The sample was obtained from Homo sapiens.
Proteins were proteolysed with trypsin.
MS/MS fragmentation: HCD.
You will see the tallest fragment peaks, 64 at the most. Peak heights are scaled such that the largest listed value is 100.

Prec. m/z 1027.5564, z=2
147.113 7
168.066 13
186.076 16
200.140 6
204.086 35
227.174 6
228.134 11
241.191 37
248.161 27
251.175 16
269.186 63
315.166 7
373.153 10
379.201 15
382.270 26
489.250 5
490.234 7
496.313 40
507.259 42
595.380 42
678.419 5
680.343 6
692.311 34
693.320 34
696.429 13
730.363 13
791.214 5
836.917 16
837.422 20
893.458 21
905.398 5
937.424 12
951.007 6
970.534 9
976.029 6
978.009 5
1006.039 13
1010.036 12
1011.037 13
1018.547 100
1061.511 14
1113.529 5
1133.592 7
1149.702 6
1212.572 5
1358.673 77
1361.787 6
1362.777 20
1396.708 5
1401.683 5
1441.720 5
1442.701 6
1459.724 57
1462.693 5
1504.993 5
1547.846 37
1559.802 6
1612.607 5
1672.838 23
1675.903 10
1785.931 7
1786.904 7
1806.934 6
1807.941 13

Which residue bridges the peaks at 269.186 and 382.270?
Gap: 113.084 | Match: leucine or isoleucine (L/I) | Residue mass: 113.084

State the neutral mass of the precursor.
The neutral mass is 2053.098 Da, from (m/z − 1.00728) × 2.

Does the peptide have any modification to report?
Yes, as follows: acetylation on the N-terminus.

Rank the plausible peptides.
[Acetyl]-LLLNVTPTVRPDADQMTK, very strong

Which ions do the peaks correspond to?
mz,ion
147.113,y1
248.161,y2
379.201,y3
507.259,y4
693.320,y6
905.398,y8
1061.511,y9
1358.673,y12
1459.724,y13
730.363,y13²⁺
1672.838,y15
836.917,y15²⁺
1785.931,y16
893.458,y16²⁺
269.186,b2
382.270,b3
496.313,b4
595.380,b5
696.429,b6
1149.702,b10
1361.787,b12
1547.846,b14
1675.903,b15
1806.934,b16
489.250,y4-H2O
490.234,y4-NH3
1441.720,y13-H2O
1442.701,y13-NH3
251.175,b2-H2O
678.419,b6-H2O
241.191,a2
1018.547,precursor-H2O²⁺
200.140,internal LN-CO
227.174,internal LL
228.134,internal LN
315.166,internal NVT
837.422,y15²⁺ isotope
1807.941,b16 isotope

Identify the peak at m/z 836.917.
You are looking at y15²⁺ at m/z 836.917, which corresponds to the last 15 residues (NVTPTVRPDADQMTK), charge 2+.

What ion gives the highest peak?
What appears at m/z 1018.547 is precursor-H2O²⁺, namely the whole peptide after loss of water.

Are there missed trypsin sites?
No missed sites.